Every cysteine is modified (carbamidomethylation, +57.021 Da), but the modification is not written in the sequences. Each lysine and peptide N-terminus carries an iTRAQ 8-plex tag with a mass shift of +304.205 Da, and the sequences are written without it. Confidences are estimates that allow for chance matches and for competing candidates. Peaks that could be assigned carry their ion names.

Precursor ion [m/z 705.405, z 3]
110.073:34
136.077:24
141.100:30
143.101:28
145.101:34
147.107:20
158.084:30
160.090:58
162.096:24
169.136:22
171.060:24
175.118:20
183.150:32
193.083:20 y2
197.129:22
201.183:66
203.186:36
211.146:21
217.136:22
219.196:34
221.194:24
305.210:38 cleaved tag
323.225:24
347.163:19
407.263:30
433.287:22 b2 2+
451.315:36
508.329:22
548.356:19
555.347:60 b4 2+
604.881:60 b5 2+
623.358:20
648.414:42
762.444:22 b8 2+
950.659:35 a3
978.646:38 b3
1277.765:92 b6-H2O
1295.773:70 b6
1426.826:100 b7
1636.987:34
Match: KQLMVSMPLLTASS (prob. 0.99)
Modifications: only the fixed ones
Formula: C79[13C]14H164N22[15N]2O26S2
Cleavages seen: 8 of 13
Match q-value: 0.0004
Taxon: Mus musculus
Measured neutral mass: 2113.193 Da
Order not shown by the fragments: K1-Q2, L9-A12

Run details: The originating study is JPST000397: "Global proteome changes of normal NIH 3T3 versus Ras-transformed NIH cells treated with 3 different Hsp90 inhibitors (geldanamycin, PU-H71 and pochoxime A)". The sample originates from Mus musculus. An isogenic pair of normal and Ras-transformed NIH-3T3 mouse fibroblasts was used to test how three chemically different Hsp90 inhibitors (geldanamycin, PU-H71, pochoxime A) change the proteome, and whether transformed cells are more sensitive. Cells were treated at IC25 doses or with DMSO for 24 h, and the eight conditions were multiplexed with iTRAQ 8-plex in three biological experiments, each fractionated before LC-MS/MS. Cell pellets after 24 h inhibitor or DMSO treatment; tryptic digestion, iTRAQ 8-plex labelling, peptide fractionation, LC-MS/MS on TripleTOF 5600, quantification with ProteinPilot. The sample: material: cultured fibroblast cells; time: 24 h treatment; medium: DMEM with 10% fetal bovine serum; mixed in run: normal NIH-3T3 and Ras-transformed NIH-3T3 cells treated with vehicle (DMSO), geldanamycin, PU-H71 or pochoxime A. Proteins were proteolysed with trypsin. The instrument in this experiment was TripleTOF 5600.